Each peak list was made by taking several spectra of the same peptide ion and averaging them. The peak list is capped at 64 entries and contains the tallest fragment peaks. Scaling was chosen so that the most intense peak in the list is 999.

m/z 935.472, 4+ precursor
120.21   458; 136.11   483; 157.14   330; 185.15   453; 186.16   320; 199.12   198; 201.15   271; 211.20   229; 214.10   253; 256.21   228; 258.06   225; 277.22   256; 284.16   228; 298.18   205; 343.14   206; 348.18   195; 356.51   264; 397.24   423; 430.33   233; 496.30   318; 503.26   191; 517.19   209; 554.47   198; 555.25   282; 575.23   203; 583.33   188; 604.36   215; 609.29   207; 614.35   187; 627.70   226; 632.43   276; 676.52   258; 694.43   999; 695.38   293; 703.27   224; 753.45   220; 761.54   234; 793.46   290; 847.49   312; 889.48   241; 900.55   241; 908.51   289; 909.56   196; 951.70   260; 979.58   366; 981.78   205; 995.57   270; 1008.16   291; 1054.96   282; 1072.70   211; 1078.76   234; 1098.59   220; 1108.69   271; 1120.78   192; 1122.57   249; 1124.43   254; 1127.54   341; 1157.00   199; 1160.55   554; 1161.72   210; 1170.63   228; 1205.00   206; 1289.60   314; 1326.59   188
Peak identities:
120.21 → imm. F
136.11 → imm. Y
157.14 → a2
185.15 → b2
256.21 → b3
397.24 → y3
614.35 → b7-H2O
632.43 → b7
694.43 → y6
695.38 → y6 M+1
793.46 → y7
908.51 → y8
909.56 → y8 M+1
979.58 → y9
995.57 → b10
1108.69 → b11
1289.60 → y11
Peptide candidates: {"LAAFSAAYAELESVLSGLN(deam)VLVETYFADVPAESYK": "90%"}
Modifications: deamidation on N19
Bonds covered: 11 of 34
Residues whose order the peaks leave open: L1-A2, F4-A7, Y8-E10, E12-T24, Y25-F26, P30-E32, S33-K35

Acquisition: Species of origin: Zea mays. Tandem mass spectra were obtained by HCD. Fragments were measured at unit resolution, so match them within 0.5 m/z.